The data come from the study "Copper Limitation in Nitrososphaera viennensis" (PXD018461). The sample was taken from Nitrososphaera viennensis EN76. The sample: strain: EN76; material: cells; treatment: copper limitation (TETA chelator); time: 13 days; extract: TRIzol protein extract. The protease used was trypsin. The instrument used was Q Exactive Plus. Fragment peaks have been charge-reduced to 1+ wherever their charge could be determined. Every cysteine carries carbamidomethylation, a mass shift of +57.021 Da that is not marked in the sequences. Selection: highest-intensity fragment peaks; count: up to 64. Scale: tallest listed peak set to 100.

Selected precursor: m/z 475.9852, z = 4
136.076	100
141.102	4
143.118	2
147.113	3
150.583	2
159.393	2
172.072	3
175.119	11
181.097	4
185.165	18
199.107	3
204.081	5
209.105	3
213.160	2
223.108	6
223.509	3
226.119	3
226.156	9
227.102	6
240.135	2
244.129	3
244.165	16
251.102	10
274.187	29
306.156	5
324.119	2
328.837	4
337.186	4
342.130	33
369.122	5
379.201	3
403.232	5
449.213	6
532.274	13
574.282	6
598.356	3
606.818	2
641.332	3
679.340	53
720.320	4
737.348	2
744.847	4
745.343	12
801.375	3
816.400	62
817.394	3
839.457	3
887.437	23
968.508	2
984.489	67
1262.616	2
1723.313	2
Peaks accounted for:
| m/z | ion |
|---|---|
| 175.12 | y(1) +R |
| 274.19 | y(2) +V |
| 403.23 | y(3) +E |
| 532.27 | y(4) +E |
| 679.34 | y(5) +F |
| 816.40 | y(6) +H |
| 887.44 | y(7) +A |
| 984.49 | y(8) +P |
| 328.84 | y(8) 3+ |
| 574.28 | y(9) 2+ +Y |
| 744.85 | y(12) 2+ +PED |
| 172.07 | b(2) +NG |
| 737.35 | b(7)-NH3 |
| 199.11 | PE-CO internal |
| 209.11 | AH internal |
| 226.16 | KP internal |
| 227.10 | PE internal |
| 306.16 | PAH internal |
| 324.12 | PED-H2O internal |
| 342.13 | PED internal |
| 136.08 | Imm-Y |
Candidate sequences:
#1 NGLKPEDYPAHFEEVR	99%
Modified residues: none; Calculated monoisotopic mass: 1899.9115 Da; Precursor error: +0.1 ppm; Share of listed intensity explained: 76%; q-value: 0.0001; Taxon: Nitrososphaera viennensis; Precursor neutral mass: 1899.912 Da; Order taken from the database: N1-G2, L3-K4, P5-D7